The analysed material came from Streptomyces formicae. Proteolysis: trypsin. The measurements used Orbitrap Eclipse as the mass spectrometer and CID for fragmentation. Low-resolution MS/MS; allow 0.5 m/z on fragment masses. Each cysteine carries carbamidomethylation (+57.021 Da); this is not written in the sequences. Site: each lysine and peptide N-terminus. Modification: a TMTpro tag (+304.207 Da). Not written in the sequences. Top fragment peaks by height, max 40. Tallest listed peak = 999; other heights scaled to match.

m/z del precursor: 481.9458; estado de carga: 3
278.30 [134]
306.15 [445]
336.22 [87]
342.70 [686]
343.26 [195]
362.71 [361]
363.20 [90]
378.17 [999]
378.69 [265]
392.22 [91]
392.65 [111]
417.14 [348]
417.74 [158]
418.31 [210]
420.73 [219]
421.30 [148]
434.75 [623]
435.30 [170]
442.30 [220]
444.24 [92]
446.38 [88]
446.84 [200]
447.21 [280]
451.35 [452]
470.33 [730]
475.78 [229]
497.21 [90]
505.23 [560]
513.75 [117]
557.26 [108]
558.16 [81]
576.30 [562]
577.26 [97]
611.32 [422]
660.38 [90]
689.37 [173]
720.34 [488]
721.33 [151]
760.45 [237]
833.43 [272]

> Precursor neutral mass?
A neutral mass of 1442.816 Da follows from (m/z − 1.00728) × 3.

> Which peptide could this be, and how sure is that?
HLEALASGVSR
Probability correct: 0.99

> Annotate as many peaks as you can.
y5+	505.23
y6+	576.30
y7+	689.37
y8+	760.45
b1+	442.30
b2++	278.30
b3++	342.70
b4++	378.17
b5++	434.75
b6++	470.33
b7++	513.75
y6+ isotope	577.26